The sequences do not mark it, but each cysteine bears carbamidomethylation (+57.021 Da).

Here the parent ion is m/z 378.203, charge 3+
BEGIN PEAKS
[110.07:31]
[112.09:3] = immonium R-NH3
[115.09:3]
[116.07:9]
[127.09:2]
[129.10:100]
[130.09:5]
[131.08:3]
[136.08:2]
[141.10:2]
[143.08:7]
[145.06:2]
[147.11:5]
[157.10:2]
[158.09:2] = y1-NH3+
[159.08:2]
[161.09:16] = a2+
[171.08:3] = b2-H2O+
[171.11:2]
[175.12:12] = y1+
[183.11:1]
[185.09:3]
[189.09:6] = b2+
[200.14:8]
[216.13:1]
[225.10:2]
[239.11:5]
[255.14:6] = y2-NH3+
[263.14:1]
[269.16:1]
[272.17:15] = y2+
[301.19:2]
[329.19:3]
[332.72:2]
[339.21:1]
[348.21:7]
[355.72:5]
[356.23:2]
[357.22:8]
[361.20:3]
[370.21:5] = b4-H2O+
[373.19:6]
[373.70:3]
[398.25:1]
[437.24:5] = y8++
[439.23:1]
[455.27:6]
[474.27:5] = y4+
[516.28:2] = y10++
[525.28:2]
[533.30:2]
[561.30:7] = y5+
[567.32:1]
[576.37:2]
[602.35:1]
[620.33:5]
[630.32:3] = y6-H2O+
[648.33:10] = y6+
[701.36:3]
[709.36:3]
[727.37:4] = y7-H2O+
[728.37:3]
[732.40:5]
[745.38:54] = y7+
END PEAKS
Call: TSAKPSSTTPR
Probability: 99%
PTMs: none; Source protein: Microtubule-associated protein 4 (MAP4, P27816); Location: 909-919; Stretches of unproven order: none

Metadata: The origin of the sample is Homo sapiens. Conditions of this sample: run type: fraction series; strain: MHCC97H; material: cells; health: hepatocellular carcinoma; method: Q Exactive, data-dependent LC-MS/MS. MS2 fragmentation method: HCD.